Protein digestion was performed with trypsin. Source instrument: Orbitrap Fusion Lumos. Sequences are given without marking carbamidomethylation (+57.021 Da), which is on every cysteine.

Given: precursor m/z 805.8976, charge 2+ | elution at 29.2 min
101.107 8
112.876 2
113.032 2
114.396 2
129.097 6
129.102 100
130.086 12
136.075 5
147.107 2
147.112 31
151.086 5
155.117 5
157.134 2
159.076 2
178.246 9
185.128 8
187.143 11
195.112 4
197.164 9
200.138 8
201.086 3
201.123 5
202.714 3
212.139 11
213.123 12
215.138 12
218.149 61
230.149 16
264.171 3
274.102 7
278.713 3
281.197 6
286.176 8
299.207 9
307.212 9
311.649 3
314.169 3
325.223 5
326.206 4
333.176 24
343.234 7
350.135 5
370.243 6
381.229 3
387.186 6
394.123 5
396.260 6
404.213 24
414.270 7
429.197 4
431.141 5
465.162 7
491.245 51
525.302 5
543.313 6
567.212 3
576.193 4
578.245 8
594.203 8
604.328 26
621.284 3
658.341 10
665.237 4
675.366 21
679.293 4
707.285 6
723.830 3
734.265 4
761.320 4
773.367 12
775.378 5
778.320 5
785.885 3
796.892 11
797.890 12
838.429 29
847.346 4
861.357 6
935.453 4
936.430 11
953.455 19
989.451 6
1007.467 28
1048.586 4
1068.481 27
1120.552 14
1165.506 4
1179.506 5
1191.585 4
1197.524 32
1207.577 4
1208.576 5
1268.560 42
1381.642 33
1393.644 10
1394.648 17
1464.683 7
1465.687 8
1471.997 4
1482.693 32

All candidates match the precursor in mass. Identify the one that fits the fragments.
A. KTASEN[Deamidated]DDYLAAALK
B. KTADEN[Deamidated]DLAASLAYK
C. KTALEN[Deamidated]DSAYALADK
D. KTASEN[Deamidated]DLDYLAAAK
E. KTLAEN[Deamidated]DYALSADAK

E, that is, KTLAEN[Deamidated]DYALSADAK.

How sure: near certain
Annotation:
y_1 +K 147.112
y_2 +A 218.149
y_3 +D 333.176
y_4 +A 404.213
y_5 +S 491.245
y_6 +L 604.328
y_7 +A 675.366
y_8 +Y 838.429
y_9 +D 953.455
y_10 +N[Deamidated] 1068.481
y_11 +E 1197.524
y_12 +A 1268.560
y_13 +L 1381.642
y_14 +T 1482.693
b_2 +KT 230.149
b_3 +L 343.234
b_4 +A 414.270
b_5 +E 543.313
b_6 +N[Deamidated] 658.341
b_7 +D 773.367
b_7^2 387.186
b_8 +Y 936.430
b_9 +A 1007.467
b_10 +L 1120.552
b_11 +S 1207.577
b_13 +AD 1393.644
b_14 +A 1464.683
y_1-18 129.102
y_1-17 130.086
y_2-18 200.138
y_2-17 201.123
y_9-18 935.453
y_11-18 1179.506
b_2-18 212.139
b_2-17 213.123
b_3-18 325.223
b_3-17 326.206
b_4-18 396.260
b_5-18 525.302
b_9-18 989.451
a_1 101.107
p-18^2 796.892
LA-28 internal 157.134
SA internal 159.076
LA internal 185.128
TL-28 internal 187.143
AE internal 201.086
TL internal 215.138
SAD internal 274.102
TLA internal 286.176
LAE internal 314.169
DYA internal 350.135
N[Deamidated]DY internal 394.123
LAEN[Deamidated] internal 429.197
AEN[Deamidated]D internal 431.141
N[Deamidated]DYA internal 465.162
Y immonium 136.075
b_11 13C 1208.576
b_14 13C 1465.687